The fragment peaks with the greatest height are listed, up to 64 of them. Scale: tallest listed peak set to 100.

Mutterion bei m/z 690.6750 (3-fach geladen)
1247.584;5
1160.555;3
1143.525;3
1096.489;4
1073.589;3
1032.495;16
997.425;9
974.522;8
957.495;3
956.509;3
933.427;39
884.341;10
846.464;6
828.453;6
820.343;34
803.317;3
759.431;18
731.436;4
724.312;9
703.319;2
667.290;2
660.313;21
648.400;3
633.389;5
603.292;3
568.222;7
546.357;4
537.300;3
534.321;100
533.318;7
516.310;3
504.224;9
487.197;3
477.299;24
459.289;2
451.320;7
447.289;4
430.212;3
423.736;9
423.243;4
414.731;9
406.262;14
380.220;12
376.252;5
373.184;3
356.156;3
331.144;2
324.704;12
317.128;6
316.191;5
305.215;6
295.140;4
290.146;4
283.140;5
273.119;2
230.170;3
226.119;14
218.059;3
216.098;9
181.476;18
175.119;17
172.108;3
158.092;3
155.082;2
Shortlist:
1. (tmtpro)-TAGPQSQVLC(cam)GVMM(ox)DR (0.55)
2. (tmtpro)-TAGPQSQVLC(cam)GVM(ox)MDR (0.45)
These differ only in where the modification sits.
Protein match: Alpha-adducin (Add1, Q9QYC0)
Organism: Mus musculus
Peak identities (top candidate):
155.082	int(GP)
158.092	y1-NH3
175.119	y1
216.098	int(QS)
218.059	int(C(cam)G)
226.119	int(PQ)
273.119	y2-NH3
283.140	int(GPQ)
290.146	y2
305.215	whole tag
317.128	int(C(cam)GV)
331.144	int(LC(cam)G)
373.184	y3-CH4SO
406.262	b1
430.212	int(VLC(cam)G)
459.289	b2-H2O
477.299	b2
504.224	y4-CH4SO
516.310	b3-H2O
534.321	b3
568.222	y4
603.292	y5-CH4SO
660.313	y6-CH4SO
667.290	y5
724.312	y6
731.436	a5
759.431	b5
820.343	y7-CH4SO
828.453	b6-H2O
846.464	b6
884.341	y7
933.427	y8-CH4SO
956.509	b7-H2O
957.495	b7-NH3
974.522	b7
997.425	y8
1032.495	y9-CH4SO
1073.589	b8
1096.489	y9
1160.555	y10-CH4SO
1247.584	y11-CH4SO

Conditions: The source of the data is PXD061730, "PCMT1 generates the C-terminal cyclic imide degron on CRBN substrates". The study covers Homo sapiens and Mus musculus. Sample conditions: run type: fraction series; material: hippocampus; tmt channels: wild type and Crbn knockout mice (4 each); fraction: 10. Proteolysis was carried out with trypsin. Peptides were fragmented with HCD and the spectra were recorded on Orbitrap Eclipse.